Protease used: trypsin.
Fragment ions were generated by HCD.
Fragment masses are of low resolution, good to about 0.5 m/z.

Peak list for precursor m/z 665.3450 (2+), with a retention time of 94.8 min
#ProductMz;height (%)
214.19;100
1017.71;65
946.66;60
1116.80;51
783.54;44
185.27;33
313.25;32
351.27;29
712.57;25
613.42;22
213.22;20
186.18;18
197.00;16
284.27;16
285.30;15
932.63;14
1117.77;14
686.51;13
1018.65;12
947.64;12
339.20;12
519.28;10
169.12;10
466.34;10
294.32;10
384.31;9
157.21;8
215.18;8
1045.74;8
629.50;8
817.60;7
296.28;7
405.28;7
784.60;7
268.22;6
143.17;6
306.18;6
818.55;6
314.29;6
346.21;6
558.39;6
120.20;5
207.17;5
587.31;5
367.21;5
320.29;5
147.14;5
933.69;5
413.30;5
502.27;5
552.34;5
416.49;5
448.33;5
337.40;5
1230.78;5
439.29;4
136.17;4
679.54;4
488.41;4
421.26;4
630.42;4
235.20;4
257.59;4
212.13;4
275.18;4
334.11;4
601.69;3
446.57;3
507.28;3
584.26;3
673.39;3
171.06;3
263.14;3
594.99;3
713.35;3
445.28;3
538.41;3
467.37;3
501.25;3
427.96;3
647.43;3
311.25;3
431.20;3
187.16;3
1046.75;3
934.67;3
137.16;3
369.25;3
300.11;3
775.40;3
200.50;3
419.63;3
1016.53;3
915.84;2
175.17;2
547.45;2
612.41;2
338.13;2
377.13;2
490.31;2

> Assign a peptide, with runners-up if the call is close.
VNVAYAVFDGFK
Probability: 99%

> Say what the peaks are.
147.14 [y1], 294.32 [y2], 351.27 [y3], 466.34 [y4], 613.42 [y5], 712.57 [y6], 783.54 [y7], 946.66 [y8], 1017.71 [y9], 1116.80 [y10], 1230.78 [y11], 214.19 [b2], 313.25 [b3], 384.31 [b4], 547.45 [b5], 448.33 [y4-H2O], 296.28 [b3-NH3], 367.21 [b4-NH3], 519.28 [a5], 120.20 [Imm-F], 136.17 [Imm-Y], 467.37 [y4 isotope], 784.60 [y7 isotope], 947.64 [y8 isotope], 1117.77 [y10 isotope]